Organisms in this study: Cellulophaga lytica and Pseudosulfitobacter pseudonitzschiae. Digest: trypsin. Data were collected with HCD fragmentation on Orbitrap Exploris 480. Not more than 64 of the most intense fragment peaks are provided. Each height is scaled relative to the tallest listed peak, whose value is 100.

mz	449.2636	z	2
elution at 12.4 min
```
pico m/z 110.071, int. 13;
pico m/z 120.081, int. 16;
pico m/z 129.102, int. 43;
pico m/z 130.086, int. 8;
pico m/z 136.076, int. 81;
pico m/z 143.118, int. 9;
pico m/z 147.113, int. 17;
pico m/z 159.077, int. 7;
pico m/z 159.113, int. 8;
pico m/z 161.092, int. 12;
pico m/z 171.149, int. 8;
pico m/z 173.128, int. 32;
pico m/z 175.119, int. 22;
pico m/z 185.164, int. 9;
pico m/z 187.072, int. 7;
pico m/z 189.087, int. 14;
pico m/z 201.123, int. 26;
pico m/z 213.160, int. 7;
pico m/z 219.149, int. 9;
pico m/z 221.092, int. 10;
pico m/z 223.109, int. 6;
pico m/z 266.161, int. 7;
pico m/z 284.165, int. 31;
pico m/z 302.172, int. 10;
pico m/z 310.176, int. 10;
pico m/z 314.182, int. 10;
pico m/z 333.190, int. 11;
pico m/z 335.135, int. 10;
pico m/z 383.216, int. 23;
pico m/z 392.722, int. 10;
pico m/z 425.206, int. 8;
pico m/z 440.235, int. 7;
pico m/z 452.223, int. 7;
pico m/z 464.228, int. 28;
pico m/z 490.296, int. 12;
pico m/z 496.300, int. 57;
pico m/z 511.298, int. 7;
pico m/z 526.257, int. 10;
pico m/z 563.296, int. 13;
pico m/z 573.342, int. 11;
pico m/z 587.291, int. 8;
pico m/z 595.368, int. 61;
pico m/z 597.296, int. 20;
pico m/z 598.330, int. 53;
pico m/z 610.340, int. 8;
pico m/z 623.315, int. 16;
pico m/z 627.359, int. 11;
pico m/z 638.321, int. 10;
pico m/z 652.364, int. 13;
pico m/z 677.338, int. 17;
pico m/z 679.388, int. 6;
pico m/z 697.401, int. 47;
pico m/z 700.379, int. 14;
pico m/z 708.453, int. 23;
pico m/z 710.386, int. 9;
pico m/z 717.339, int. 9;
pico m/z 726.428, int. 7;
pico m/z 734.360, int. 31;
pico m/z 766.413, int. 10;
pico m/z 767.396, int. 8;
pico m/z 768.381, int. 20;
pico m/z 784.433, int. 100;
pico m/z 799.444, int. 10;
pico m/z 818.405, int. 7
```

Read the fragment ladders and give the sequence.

Precursor m/z 449.2636, charge 2+, neutral mass 896.513 Da.

y ions: C-terminus first, starting mass water plus a proton (19.018):
y1 147.113: +128.095 = K
y(n) 511.298: +364.185 = an unassigned stretch
y(n) 598.330: +87.032 = S
y(n) 697.401: +99.071 = V
y(n) 784.433: +87.032 = S
Step from the final y ion to the whole peptide (MH+): 113.09 = L/I

Result: LSVS{364.185}K, incomplete where a mass is shown. Leu and Ile weigh the same, so both are written L.

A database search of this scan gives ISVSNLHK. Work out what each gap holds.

NLH weighs 364.186, for the gap of 364.185.
The peptide's calculated mass is 896.508 Da.

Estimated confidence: firm
Peak annotations: 147.11 is y1; 511.30 is y4; 598.33 is y5; 697.40 is y6; 784.43 is y7; 392.72 is y7++; 201.12 is b2; 129.10 is y1-H2O; 130.09 is y1-NH3; 266.16 is y2-H2O; 679.39 is y6-H2O; 766.41 is y7-H2O; 767.40 is y7-NH3; 173.13 is a2; 452.22 is SNLH internal; 110.07 is imm(H)
Another precursor seems to contribute: TSIVIAHR, charge 2, m/z 448.77; its peaks: 175.12 is y1; 189.09 is b2; 302.17 is b3; 383.22 is y3; 496.30 is y4; 595.37 is y5; 708.45 is y6